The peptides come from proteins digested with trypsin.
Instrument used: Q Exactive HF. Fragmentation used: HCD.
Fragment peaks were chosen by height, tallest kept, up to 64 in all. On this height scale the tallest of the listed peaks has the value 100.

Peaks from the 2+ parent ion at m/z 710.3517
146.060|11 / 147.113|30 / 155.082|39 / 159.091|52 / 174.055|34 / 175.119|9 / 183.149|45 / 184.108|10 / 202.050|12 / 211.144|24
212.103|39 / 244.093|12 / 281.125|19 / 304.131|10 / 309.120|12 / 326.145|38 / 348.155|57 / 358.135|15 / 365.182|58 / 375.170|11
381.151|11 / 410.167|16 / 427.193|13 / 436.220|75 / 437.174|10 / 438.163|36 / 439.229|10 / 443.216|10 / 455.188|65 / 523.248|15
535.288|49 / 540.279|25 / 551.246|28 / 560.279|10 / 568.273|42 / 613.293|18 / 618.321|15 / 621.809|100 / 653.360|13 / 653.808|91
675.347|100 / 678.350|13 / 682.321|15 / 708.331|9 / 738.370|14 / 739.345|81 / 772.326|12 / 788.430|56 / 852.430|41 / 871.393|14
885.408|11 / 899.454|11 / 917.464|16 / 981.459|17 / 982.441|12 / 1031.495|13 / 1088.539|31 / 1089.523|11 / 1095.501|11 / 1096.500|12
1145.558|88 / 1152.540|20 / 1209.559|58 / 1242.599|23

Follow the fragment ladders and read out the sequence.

The precursor has m/z 710.3517 and charge 2+, which gives a neutral mass of 1418.689 Da.

y series, read from the C-terminus, beginning at water plus a proton (19.018):
y1 147.113: +128.095 = K
y 365.182: +218.069 = a mass that would fit A + M(+15.99), or M + S
y 436.220: +71.038 = A
y 535.288: +99.068 = V
y 682.321: +147.033 = M(+15.99)
y 739.345: +57.024 = G
y 852.430: +113.085 = L/I
y 981.459: +129.029 = E
y 1095.501: +114.042 = N
y 1152.540: +57.039 = G
y 1209.559: +57.019 = G
Taking the last y ion from MH+ leaves 210.14 = a mass that would fit L/I + P

b series, read from the N-terminus, beginning at a proton (1.007):
b2 211.144: +210.137 = a mass that would fit L/I + P
b 439.229: +228.085 = a mass that would fit M + P, or N + N
b 568.273: +129.044 = E
b 738.370: +170.097 = a mass that would fit A + V, or G + L/I
b 885.408: +147.038 = M(+15.99)

That gives [210.137 Da]GGNELGM(ox)VA[218.069 Da]K; these steps do not settle the rest. L is written for L/I.

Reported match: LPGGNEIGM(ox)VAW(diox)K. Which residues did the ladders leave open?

210.137: LP, 210.137 by calculation
218.069: W(diox), 218.069 by calculation
Whole peptide: calculated 1418.686 Da, measured 1418.689.

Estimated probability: 0.90
Peak assignments: 147.113 -> y1, 155.082 -> internal-PG, 159.091 -> immonium W, 183.149 -> a2, 211.144 -> b2, 212.103 -> internal-PGG, 244.093 -> internal-NE, 304.131 -> internal-GM(ox)V, 326.145 -> internal-PGGN, 348.155 -> y2-NH3, 358.135 -> internal-GGNE, 365.182 -> y2, 375.170 -> internal-GM(ox)VA, 436.220 -> y3, 439.229 -> b5, 455.188 -> internal-PGGNE, 535.288 -> y4, 540.279 -> a6, 551.246 -> b6-NH3, 568.273 -> b6, 618.321 -> y5-CH4SO, 621.809 -> y12-CH4SO^2+, 653.808 -> y12^2+, 675.347 -> y6-CH4SO, 678.350 -> precursor-CH4SO^2+, 682.321 -> y5, 738.370 -> b8, 739.345 -> y6, 788.430 -> y7-CH4SO, 852.430 -> y7, 885.408 -> b9, 981.459 -> y8, 1088.539 -> y10-CH4SO, 1095.501 -> y9, 1096.500 -> y9 isotope, 1145.558 -> y11-CH4SO, 1152.540 -> y10, 1209.559 -> y11